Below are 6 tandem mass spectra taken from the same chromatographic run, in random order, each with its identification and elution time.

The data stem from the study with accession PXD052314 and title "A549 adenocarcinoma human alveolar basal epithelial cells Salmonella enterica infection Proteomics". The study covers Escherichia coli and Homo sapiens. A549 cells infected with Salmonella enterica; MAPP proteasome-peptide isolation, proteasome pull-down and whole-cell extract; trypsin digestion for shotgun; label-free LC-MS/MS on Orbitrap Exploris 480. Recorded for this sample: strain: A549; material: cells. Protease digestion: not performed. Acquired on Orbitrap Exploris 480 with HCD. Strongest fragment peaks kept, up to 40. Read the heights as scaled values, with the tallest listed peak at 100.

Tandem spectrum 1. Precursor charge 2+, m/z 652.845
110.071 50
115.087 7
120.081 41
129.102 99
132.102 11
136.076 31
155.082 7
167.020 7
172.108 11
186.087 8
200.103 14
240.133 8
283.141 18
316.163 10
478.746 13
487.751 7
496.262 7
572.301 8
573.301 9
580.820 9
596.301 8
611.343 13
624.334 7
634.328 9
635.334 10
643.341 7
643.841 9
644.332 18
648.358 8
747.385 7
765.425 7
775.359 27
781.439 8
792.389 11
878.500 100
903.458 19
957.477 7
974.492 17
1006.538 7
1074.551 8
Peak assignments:
| m/z | ion |
|---|---|
| 132.10 | y(1) +L |
| 611.34 | y(4) +WHR |
| 878.50 | y(7) +PAV |
| 580.82 | y(10)++ +PGQ |
| 643.84 | prec-H2O++ |
| 644.33 | prec-NH3++ |
| 283.14 | int(PGQ) |
| 110.07 | Imm-H |
First choice: SGPGQPAVWHRL
Match confidence: 99%
Not ruled out: nothing close
Retention time: 41.1 min

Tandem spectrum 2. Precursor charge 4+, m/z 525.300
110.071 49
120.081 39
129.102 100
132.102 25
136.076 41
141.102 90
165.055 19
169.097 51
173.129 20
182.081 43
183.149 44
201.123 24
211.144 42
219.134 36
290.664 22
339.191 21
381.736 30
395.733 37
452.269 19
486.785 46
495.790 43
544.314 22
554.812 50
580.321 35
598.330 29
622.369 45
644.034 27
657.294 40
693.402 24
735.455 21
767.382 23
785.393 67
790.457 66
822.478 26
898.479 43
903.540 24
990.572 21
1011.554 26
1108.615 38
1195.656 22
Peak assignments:
| m/z | ion |
|---|---|
| 132.10 | y(1) +L |
| 219.13 | y(2) +S |
| 657.29 | y(5) +WDH |
| 785.39 | y(6) +K |
| 898.48 | y(7) +I |
| 1011.55 | y(8) +L |
| 1108.62 | y(9) +P |
| 554.81 | y(9)++ |
| 1195.66 | y(10) +S |
| 598.33 | y(10)++ |
| 644.03 | y(17)+++ |
| 169.10 | b(2) +PA |
| 580.32 | b(6) |
| 290.66 | b(6)++ |
| 339.19 | b(7)++ +P |
| 790.46 | b(8) +L |
| 395.73 | b(8)++ |
| 903.54 | b(9) +I |
| 452.27 | b(9)++ |
| 990.57 | b(10) +S |
| 495.79 | b(10)++ |
| 544.31 | b(11)++ +P |
| 201.12 | y(2)-H2O |
| 767.38 | y(6)-H2O |
| 486.79 | b(10)-H2O++ |
| 141.10 | a(2) |
| 183.15 | int(PL-CO) |
| 211.14 | int(PL) |
| 622.37 | int(PRGTPL) |
| 110.07 | Imm-H |
First choice: PAPRGTPLISPLIKWDHSL
Match confidence: 99%
Not ruled out: nothing close
Retention time: 70.3 min

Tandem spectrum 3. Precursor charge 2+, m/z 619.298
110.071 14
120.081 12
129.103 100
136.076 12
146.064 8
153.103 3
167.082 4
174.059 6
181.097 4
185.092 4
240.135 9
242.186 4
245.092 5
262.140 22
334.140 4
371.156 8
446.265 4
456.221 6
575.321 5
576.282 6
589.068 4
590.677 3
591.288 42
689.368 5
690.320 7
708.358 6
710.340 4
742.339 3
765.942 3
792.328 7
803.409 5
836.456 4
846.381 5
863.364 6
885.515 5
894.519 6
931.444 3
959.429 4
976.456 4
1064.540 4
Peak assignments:
| m/z | ion |
|---|---|
| 262.14 | y(2) +KD |
| 446.27 | y(4) +AL |
| 708.36 | y(6) +FD |
| 836.46 | y(7) +K |
| 1064.54 | y(9) +NN |
| 174.06 | b(1) +[+42.0106]-M |
| 792.33 | b(6) |
| 976.46 | b(8) +AL |
| 959.43 | b(8)-NH3 |
| 146.06 | a(1) |
| 334.14 | int(FDA) |
| 120.08 | Imm-F |
First choice: [+42.0106]-MNNKFDALKD
Match confidence: 99%
Not ruled out: nothing close
Retention time: 46.4 min

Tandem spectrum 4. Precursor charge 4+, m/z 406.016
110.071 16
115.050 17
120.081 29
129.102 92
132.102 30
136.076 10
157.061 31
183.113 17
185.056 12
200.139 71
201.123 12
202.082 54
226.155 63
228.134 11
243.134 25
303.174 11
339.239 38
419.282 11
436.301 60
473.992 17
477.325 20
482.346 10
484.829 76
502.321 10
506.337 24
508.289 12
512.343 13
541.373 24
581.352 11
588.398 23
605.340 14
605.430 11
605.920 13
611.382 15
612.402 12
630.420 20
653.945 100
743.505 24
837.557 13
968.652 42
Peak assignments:
| m/z | ion |
|---|---|
| 132.10 | y(1) +L |
| 502.32 | y(4) +KLE |
| 630.42 | y(5) +K |
| 743.51 | y(6) +L |
| 436.30 | y(7)++ +K |
| 968.65 | y(8) +P |
| 484.83 | y(8)++ |
| 541.37 | y(9)++ +L |
| 653.95 | y(11)++ +PK |
| 473.99 | y(12)+++ +L |
| 202.08 | b(2) +SN |
| 243.13 | y(2)-H2O |
| 612.40 | y(5)-H2O |
| 185.06 | b(2)-NH3 |
| 200.14 | int(NL-CO) |
| 226.16 | int(PK) |
| 228.13 | int(NL) |
| 339.24 | int(LPK) |
First choice: SNLPKLPKLKKLEL
Match confidence: 99%
Not ruled out: nothing close
Retention time: 53.4 min

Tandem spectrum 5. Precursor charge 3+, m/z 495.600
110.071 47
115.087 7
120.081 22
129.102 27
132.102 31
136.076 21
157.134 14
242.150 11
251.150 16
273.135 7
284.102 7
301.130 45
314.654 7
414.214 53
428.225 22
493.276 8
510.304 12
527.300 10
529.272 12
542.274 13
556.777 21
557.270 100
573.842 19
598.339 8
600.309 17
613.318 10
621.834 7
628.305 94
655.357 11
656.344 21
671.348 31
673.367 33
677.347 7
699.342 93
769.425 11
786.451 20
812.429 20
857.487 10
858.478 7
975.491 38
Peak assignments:
| m/z | ion |
|---|---|
| 132.10 | y(1) +L |
| 510.30 | y(4) +HLQ |
| 673.37 | y(5) +Y |
| 786.45 | y(6) +I |
| 857.49 | y(7) +A |
| 428.23 | b(4) |
| 557.27 | b(5) +E |
| 628.31 | b(6) +A |
| 314.65 | b(6)++ |
| 699.34 | b(7) +A |
| 812.43 | b(8) +I |
| 975.49 | b(9) +Y |
| 556.78 | b(10)++ +H |
| 613.32 | b(11)++ +L |
| 677.35 | b(12)++ +Q |
| 242.15 | y(2)-H2O |
| 493.28 | y(4)-NH3 |
| 656.34 | y(5)-NH3 |
| 769.43 | y(6)-NH3 |
| 529.27 | a(5) |
| 600.31 | a(6) |
| 671.35 | a(7) |
| 251.15 | int(HL) |
| 273.14 | int(YH-CO) |
| 301.13 | int(YH) |
| 414.21 | int(IYH) |
| 527.30 | int(IYHL) |
| 542.27 | int(YHLQ) |
| 110.07 | Imm-H |
| 136.08 | Imm-Y |
First choice: AREAEAAIYHLQL
Match confidence: 99%
Not ruled out: nothing close
Retention time: 56.7 min

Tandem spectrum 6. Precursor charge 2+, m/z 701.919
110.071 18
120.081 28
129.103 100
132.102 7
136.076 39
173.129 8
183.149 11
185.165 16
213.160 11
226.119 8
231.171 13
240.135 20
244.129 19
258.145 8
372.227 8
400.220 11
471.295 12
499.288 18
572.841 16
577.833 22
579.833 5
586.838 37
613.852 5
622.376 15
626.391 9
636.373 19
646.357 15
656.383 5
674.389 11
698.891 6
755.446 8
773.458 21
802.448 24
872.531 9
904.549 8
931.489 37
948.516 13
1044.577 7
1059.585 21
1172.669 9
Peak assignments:
| m/z | ion |
|---|---|
| 132.10 | y(1) +L |
| 231.17 | y(2) +V |
| 904.55 | y(8) |
| 244.13 | b(2) +KD |
| 400.22 | b(4) +GV |
| 499.29 | b(5) +V |
| 646.36 | b(6) +F |
| 802.45 | b(8) +GV |
| 931.49 | b(9) +E |
| 1059.59 | b(10) +K |
| 1172.67 | b(11) +L |
| 586.84 | b(11)++ |
| 636.37 | b(12)++ +V |
| 213.16 | y(2)-H2O |
| 226.12 | b(2)-H2O |
| 577.83 | b(11)-H2O++ |
| 372.23 | a(4) |
| 471.30 | a(5) |
| 240.14 | int(EK-H2O) |
| 258.15 | int(EK) |
| 120.08 | Imm-F |
First choice: KDGVVFGVEKLVL
Match confidence: 99%
Not ruled out: nothing close
Retention time: 71.1 min